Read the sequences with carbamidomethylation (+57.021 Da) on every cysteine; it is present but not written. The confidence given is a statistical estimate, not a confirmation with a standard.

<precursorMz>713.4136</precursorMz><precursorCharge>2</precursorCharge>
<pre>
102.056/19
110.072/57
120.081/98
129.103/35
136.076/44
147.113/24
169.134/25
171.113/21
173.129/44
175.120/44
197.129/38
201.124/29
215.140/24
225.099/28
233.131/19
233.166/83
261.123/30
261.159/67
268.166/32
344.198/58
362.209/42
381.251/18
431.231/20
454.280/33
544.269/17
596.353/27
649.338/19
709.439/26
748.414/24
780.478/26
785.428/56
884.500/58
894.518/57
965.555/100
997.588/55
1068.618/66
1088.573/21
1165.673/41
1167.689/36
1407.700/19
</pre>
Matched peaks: 147.113: y1 +K; 454.280: y4 +HVA; 596.353: y6 +AA; 709.439: y7 +L; 780.478: y8 +A; 894.518: y9 +N; 965.555: y10 +A; 1165.673: y12 +TV; 261.159: b2 +FL; 362.209: b3 +T; 129.103: y1-H2O; 201.124: y2-NH3; 344.198: b3-H2O; 233.166: a2; 171.113: internal VA; 197.129: internal LT-H2O; 215.140: internal LT; 110.072: immonium H; 120.081: immonium F
Peptide call: FLTVANALAAHVAK (99%)
Formula: C66H108N18O17; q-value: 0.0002; Source protein: Elongation factor Ts (tsf, A0ABY3YYW5); Organism: Streptomyces rimosus; Neutral mass: 1424.813 Da; Order not fixed by the main ion series: F1-L2, H11-A13

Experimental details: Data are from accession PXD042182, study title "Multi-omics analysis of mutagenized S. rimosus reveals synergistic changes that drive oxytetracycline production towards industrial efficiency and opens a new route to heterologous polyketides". Derived from Streptomyces rimosus subsp. rimosus. The sample: material: cells. Cleaved with trypsin. Mass spectrometer used: Q Exactive HF. Charge deconvolution was applied to those fragments whose charge was readable.